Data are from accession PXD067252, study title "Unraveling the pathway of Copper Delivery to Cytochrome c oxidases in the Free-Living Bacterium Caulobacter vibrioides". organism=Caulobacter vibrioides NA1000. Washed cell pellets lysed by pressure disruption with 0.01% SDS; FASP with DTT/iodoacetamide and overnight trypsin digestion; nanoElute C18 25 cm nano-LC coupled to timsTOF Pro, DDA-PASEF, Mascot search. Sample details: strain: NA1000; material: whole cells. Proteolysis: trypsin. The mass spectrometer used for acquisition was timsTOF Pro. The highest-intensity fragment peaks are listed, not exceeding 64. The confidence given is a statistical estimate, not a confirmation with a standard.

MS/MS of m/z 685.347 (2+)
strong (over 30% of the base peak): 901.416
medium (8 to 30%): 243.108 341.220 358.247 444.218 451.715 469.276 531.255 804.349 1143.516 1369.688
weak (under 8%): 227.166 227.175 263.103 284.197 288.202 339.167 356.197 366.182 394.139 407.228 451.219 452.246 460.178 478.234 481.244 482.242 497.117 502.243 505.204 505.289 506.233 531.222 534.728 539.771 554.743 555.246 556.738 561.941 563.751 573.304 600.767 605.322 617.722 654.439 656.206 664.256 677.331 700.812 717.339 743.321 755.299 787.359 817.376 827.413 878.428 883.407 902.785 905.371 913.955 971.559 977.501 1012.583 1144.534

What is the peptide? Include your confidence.
LLNQPSWSPDGR
Conf.: 99%
Close rivals: none in contention

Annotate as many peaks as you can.
ion	m/z
y4	444.218
y5	531.255
y6	717.339
y7	804.349
y8	901.416
y8(2+)	451.219
y10	1143.516
b2	227.175
b3	341.220
b4	469.276
y8-18	883.407
y9-18(2+)	506.233
y10-17(2+)	563.751
b4-17	452.246
p	1369.688
int. NQ	243.108

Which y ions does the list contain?
y4, y5, y6, y7, y8 and y10.

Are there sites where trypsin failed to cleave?
No site was missed.

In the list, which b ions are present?
b2, b3 and b4.